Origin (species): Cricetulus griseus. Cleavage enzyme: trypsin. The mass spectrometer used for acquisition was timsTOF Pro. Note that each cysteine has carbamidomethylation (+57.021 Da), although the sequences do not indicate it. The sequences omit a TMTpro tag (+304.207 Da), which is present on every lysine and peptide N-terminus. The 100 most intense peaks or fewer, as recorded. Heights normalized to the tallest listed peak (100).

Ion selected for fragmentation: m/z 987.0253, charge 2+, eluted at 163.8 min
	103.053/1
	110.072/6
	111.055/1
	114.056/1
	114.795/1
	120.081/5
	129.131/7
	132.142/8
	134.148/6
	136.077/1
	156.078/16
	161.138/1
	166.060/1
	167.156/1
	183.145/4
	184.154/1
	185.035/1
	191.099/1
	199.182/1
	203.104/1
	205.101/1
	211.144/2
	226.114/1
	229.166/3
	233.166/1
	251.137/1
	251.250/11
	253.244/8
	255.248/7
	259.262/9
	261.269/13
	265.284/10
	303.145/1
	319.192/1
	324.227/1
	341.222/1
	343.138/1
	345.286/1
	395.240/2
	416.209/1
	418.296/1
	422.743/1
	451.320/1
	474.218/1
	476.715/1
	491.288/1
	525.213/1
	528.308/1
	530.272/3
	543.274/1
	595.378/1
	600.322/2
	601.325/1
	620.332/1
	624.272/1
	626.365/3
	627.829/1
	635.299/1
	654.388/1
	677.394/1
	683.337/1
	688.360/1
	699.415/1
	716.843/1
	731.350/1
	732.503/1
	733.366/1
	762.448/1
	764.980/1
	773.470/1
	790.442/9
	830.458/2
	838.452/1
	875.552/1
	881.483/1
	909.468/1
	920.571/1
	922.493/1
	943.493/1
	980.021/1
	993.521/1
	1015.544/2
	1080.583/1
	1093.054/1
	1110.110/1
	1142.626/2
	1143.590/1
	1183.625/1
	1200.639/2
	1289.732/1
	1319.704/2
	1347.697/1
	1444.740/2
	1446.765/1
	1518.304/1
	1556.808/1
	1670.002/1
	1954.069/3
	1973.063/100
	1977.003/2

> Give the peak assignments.
- 110.07: imm. H
- 120.08: imm. F
- 129.13: tag reporter
- 132.14: tag reporter
- 134.15: tag reporter
- 156.08: y1+
- 303.15: y2+
- 324.23: internal-PII
- 491.29: b1+
- 620.33: b2+
- 626.37: y5+
- 733.37: y13-NH3++
- 762.45: a4+
- 790.44: b4+
- 830.46: y7+
- 1015.54: b6+
- 1143.59: b7+
- 1183.63: y10+
- 1200.64: b8+
- 1319.70: a9+
- 1347.70: b9+
- 1444.74: b10+
- 1973.06: parent+

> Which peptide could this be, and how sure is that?
1. WEGLPQQGFPIIFH [fairly high, 90%]

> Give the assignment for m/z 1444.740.
m/z: 1444.740 | Ion: b10+ | Description: the first 10 residues (WEGLPQQGFP), charge 1+

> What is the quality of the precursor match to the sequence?
The calculated m/z comes out at 987.0339, for an error of -8.7 ppm.

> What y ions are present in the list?
y1, y2, y5, y7 and y10.

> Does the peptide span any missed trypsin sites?
The peptide contains none.